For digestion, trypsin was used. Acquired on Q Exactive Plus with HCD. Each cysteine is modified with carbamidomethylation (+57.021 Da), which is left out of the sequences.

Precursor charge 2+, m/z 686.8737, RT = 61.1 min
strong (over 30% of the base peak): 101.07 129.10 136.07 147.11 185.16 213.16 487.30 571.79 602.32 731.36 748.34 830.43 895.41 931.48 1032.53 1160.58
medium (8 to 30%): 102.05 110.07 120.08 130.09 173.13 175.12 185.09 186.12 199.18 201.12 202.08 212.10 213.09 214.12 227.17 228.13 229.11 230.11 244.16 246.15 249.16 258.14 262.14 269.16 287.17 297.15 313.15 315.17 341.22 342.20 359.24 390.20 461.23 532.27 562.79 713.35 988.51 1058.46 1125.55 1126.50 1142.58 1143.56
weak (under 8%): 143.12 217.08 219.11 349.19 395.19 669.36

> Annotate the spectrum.
101.07  immonium Q
102.05  immonium E
173.13  internal TV-CO
175.12  y1
185.16  a2
201.12  internal TV
212.10  internal QT-H2O
213.16  b2
228.13  internal VQ
230.11  internal QT
246.15  y2
341.22  b3
359.24  y3
487.30  y4
571.79  y10-H2O^2
602.32  y5
713.35  y6-H2O
731.36  y6
830.43  y7
931.48  y8
1032.53  y9
1142.58  y10-H2O
1143.56  y10-NH3
1160.58  y10

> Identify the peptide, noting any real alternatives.
LVQTTVEDQLAR - 0.99

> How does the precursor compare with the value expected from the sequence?
Error -2.1 ppm vs. calculated m/z 686.8752.